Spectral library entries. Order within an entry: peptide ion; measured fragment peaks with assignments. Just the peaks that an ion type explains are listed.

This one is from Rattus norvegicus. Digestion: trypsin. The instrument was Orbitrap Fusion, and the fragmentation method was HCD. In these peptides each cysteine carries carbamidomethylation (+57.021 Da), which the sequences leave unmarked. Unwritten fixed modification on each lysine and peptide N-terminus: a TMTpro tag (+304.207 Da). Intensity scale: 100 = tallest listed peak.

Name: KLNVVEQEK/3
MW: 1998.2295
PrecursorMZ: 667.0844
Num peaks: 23
305.21 37 cleaved tag
369.26 20 b1 2+
425.80 16 b2 2+
451.32 100 y1
482.83 74 b3 2+
532.36 32 b4 2+
562.35 8 y2-H2O
580.36 34 y2
581.89 16 b5 2+
646.42 12 b6 2+
690.41 7 y3-H2O
691.39 28 y3-NH3
708.42 25 y3
737.52 16 b1
819.45 16 y4-H2O
837.46 36 y4
850.60 5 b2
936.53 27 y5
964.65 13 b3
1035.61 6 y6
1035.72 7 a4
1063.71 10 b4
1149.64 8 y7
Reliability: 99%

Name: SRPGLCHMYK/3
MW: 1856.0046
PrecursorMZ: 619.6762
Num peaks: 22
136.08 29 imm(Y)
305.21 47 cleaved tag
364.25 9 a1
392.25 10 b1
451.32 100 y1
531.32 20 b2-NH3
548.35 26 b2
556.80 27 b7 2+
614.38 64 y2
622.32 19 b8 2+
685.40 13 b4-NH3
727.41 10 y3-H2O
745.42 28 y3
787.51 12 a5
798.48 26 b5-NH3
815.51 10 b5
882.48 13 y4
958.51 24 b6-NH3
975.54 11 b6
1084.60 28 a7
1095.57 12 b7-NH3
1112.60 19 b7
Reliability: 99%